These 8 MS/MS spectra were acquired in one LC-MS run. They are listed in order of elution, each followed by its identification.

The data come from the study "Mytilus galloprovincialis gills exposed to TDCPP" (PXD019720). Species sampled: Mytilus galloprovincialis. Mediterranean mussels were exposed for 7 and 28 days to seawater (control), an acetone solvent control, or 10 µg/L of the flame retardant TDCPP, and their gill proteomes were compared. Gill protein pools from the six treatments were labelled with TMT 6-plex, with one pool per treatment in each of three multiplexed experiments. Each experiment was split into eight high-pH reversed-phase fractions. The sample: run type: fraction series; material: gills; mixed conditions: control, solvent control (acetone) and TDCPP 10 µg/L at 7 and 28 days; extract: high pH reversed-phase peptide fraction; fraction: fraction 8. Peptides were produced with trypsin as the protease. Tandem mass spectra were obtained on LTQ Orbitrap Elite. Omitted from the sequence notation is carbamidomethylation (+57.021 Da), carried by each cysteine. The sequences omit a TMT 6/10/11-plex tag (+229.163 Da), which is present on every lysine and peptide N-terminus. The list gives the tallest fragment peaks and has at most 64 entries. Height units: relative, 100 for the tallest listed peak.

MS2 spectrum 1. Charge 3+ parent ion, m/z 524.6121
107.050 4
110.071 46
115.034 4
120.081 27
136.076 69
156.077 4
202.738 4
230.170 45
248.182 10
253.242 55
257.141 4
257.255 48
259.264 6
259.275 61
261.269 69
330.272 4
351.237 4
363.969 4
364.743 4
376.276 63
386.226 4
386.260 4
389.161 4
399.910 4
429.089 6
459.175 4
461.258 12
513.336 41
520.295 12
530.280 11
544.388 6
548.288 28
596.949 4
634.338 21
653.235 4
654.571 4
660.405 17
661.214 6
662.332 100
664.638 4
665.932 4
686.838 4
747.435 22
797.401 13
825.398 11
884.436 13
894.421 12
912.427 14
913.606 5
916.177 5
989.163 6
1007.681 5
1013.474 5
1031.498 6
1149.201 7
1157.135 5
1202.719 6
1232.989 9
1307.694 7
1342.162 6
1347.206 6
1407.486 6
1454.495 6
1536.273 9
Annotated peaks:
* 376.276 = y1
* 513.336 = y2
* 660.405 = y3
* 747.435 = y4
* 461.258 = b3
* 548.288 = b4
* 662.332 = b5
* 825.398 = b6
* 912.427 = b7
* 386.226 = b2-H2O
* 530.280 = b4-H2O
* 894.421 = b7-H2O
* 520.295 = a4
* 634.338 = a5
* 797.401 = a6
* 884.436 = a7
* 110.071 = immonium H
* 120.081 = immonium F
* 136.076 = immonium Y
* 230.170 = tag ion
ID: SSGSNYSFHK
Reliability: 0.99
Explained intensity: 57%
Species: Mytilus galloprovincialis

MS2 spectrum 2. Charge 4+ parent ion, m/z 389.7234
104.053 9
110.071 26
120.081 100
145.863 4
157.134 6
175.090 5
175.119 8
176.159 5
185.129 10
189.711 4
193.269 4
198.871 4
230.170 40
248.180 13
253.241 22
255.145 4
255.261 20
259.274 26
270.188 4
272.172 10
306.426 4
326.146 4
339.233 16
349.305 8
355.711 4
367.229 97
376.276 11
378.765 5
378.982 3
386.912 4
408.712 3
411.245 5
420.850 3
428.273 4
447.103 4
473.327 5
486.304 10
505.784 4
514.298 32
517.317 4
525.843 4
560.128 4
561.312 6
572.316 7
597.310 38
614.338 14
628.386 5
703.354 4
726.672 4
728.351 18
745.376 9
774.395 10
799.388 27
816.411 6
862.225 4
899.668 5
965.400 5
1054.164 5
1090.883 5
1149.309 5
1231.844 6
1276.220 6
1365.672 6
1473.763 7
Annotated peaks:
* 175.119 = y1
* 272.172 = y2
* 428.273 = y3
* 614.338 = y5
* 745.376 = y6
* 816.411 = y7
* 408.712 = y7²⁺
* 367.229 = b1
* 514.298 = b2
* 255.145 = y2-NH3
* 411.245 = y3-NH3
* 597.310 = y5-NH3
* 728.351 = y6-NH3
* 799.388 = y7-NH3
* 339.233 = a1
* 486.304 = a2
* 157.134 = LA-CO internal
* 185.129 = LA internal
* 104.053 = immonium M
* 110.071 = immonium H
* 120.081 = immonium F
* 230.170 = tag ion
ID: HFILAMGERPR
Reliability: 0.99
Explained intensity: 65%
Species: Mytilus galloprovincialis

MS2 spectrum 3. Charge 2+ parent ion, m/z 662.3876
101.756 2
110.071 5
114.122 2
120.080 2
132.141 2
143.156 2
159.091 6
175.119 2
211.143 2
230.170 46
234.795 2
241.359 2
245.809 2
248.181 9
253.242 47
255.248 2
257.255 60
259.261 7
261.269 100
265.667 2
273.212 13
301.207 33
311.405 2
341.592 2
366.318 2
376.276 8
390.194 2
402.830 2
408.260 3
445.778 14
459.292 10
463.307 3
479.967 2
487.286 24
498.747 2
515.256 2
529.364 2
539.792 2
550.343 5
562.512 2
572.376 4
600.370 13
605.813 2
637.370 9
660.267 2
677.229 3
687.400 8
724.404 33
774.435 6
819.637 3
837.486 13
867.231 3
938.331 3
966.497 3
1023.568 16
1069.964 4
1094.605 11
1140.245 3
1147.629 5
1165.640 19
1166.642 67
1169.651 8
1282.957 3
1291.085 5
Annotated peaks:
* 376.276 = y1
* 463.307 = y2
* 550.343 = y3
* 637.370 = y4
* 724.404 = y5
* 837.486 = y6
* 1023.568 = y7
* 301.207 = b1
* 487.286 = b2
* 600.370 = b3
* 687.400 = b4
* 774.435 = b5
* 273.212 = a1
* 459.292 = a2
* 572.376 = a3
* 159.091 = immonium W
* 230.170 = tag ion
ID: AWISSSSK
Reliability: 0.99
Explained intensity: 36%
Species: Mytilus galloprovincialis

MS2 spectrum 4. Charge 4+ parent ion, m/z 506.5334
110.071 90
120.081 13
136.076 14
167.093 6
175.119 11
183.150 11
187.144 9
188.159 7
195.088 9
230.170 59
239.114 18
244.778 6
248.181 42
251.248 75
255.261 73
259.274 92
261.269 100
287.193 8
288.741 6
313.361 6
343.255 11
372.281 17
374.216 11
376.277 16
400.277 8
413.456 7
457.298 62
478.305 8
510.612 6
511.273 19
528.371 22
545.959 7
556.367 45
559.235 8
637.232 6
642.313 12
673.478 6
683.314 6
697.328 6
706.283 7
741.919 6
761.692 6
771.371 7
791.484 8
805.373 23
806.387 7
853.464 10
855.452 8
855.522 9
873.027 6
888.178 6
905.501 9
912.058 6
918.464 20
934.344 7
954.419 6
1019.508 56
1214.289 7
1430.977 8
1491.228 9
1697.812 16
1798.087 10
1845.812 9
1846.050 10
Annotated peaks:
* 175.119 = y1
* 374.216 = y3
* 511.273 = y4
* 642.313 = y5
* 805.373 = y6
* 918.464 = y7
* 1019.508 = y8
* 287.193 = b1
* 400.277 = b2
* 457.298 = b3
* 556.367 = b4
* 372.281 = a2
* 528.371 = a4
* 110.071 = immonium H
* 136.076 = immonium Y
* 230.170 = tag ion
ID: GIGVPLTHTIYMHQAR
Reliability: 0.99
Explained intensity: 39%
Species: Mytilus galloprovincialis

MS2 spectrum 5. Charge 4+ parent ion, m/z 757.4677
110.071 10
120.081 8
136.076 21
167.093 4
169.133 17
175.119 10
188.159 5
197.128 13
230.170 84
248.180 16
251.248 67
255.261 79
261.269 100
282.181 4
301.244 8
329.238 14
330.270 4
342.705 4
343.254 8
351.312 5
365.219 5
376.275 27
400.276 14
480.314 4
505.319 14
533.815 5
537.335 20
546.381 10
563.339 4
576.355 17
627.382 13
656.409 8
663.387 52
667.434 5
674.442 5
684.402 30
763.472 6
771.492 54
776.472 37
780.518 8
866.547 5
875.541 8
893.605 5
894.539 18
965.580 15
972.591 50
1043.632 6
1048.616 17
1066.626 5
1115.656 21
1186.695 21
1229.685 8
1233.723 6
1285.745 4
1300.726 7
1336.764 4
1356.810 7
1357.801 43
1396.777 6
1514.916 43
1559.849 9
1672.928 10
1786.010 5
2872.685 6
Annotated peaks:
* 376.275 = y1
* 546.381 = y3
* 674.442 = y4
* 771.492 = y5
* 563.339 = b3
* 1233.723 = b7
* 1396.777 = b8
* 1559.849 = b9
* 1672.928 = b10
* 1786.010 = b11
* 136.076 = immonium Y
* 230.170 = tag ion
ID: YGLKPSEYYLLLKPQGLK
Reliability: 0.90
Explained intensity: 21%
Species: Mytilus galloprovincialis

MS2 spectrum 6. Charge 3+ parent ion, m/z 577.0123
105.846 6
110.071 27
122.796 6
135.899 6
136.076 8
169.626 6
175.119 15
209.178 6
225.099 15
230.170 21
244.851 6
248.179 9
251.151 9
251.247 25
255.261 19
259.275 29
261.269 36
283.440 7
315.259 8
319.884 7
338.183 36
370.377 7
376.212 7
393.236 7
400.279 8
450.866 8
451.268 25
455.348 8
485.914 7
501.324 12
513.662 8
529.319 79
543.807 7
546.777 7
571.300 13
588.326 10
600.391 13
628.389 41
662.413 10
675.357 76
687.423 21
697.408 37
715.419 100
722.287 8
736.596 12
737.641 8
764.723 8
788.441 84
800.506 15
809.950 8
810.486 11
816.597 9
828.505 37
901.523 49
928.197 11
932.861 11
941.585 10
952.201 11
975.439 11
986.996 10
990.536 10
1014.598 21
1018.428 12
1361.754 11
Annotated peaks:
* 175.119 = y1
* 338.183 = y2
* 451.268 = y3
* 588.326 = y4
* 675.357 = y5
* 788.441 = y6
* 901.523 = y7
* 400.279 = b2
* 529.319 = b3
* 628.389 = b4
* 715.419 = b5
* 828.505 = b6
* 941.585 = b7
* 571.300 = y4-NH3
* 697.408 = b5-H2O
* 810.486 = b6-H2O
* 687.423 = b11-H2O²⁺
* 315.259 = a1
* 501.324 = a3
* 600.391 = a4
* 800.506 = a6
* 225.099 = SH internal
* 251.151 = HL internal
* 110.071 = immonium H
* 136.076 = immonium Y
* 230.170 = tag ion
ID: IGEVSLLLSHLYR
Reliability: 0.99
Explained intensity: 66%
Species: Mytilus galloprovincialis

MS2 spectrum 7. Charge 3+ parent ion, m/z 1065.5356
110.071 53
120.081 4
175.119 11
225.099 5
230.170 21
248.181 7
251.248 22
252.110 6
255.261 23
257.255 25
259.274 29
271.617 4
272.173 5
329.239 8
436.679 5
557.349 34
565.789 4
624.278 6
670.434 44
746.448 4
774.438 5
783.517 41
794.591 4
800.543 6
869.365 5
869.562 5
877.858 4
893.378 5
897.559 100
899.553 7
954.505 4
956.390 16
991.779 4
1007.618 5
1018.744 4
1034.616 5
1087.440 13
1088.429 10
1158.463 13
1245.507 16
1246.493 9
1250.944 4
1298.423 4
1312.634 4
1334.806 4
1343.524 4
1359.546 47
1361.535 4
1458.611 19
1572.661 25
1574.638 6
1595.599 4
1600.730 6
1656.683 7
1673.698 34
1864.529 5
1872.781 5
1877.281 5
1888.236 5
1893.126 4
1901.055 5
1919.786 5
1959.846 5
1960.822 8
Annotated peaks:
* 175.119 = y1
* 624.278 = y6
* 869.365 = y8
* 956.390 = y9
* 1087.440 = y10
* 1158.463 = y11
* 1245.507 = y12
* 1359.546 = y13
* 1458.611 = y14
* 1572.661 = y15
* 1673.698 = y16
* 329.239 = b1
* 557.349 = b3
* 670.434 = b4
* 783.517 = b5
* 897.559 = b6
* 1034.616 = b7
* 1656.683 = y16-NH3
* 869.562 = a6
* 225.099 = HS internal
* 252.110 = NH internal
* 110.071 = immonium H
* 230.170 = tag ion
ID: VLDLLNHSLSSITNVNSAMSNMSSSGMR
Reliability: 0.99
Explained intensity: 65%
Species: Mytilus galloprovincialis

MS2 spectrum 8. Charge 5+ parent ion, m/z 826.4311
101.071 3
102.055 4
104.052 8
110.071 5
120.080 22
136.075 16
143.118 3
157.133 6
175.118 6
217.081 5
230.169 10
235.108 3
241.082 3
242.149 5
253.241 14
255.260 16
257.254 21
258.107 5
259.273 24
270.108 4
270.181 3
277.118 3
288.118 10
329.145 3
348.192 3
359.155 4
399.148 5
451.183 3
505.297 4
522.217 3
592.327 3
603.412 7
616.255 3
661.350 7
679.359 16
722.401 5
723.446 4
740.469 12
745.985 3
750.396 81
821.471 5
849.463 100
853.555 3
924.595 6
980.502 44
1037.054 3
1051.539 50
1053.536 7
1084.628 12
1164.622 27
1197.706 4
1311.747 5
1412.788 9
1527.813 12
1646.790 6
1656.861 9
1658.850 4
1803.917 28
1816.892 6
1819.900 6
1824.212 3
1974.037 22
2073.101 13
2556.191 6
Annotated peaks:
* 175.118 = y1
* 603.412 = y3
* 740.469 = y4
* 853.555 = y5
* 924.595 = y6
* 1084.628 = y7
* 1197.706 = y8
* 1311.747 = y9
* 1412.788 = y10
* 1527.813 = y11
* 1656.861 = y12
* 1803.917 = y13
* 1974.037 = y15
* 2073.101 = y16
* 1037.054 = y16²⁺
* 505.297 = b2
* 592.327 = b3
* 679.359 = b4
* 750.396 = b5
* 849.463 = b6
* 980.502 = b7
* 1051.539 = b8
* 1164.622 = b9
* 723.446 = y4-NH3
* 661.350 = b4-H2O
* 722.401 = a5
* 821.471 = a6
* 217.081 = SE internal
* 235.108 = AY internal
* 242.149 = LQ internal
* 258.107 = QE internal
* 270.108 = EAS-H2O internal
* 270.181 = LVG internal
* 277.118 = FE internal
* 288.118 = EAS internal
* 329.145 = QEA internal
* 348.192 = AYL internal
* 359.155 = ASEA internal
* 451.183 = SEAY internal
* 101.071 = immonium Q
* 102.055 = immonium E
* 104.052 = immonium M
* 110.071 = immonium H
* 120.080 = immonium F
* 136.075 = immonium Y
* 230.169 = tag ion
ID: FQSSAVMALQEASEAYLVGLFEDTNLCAIHAKR
Reliability: 0.99
Explained intensity: 82%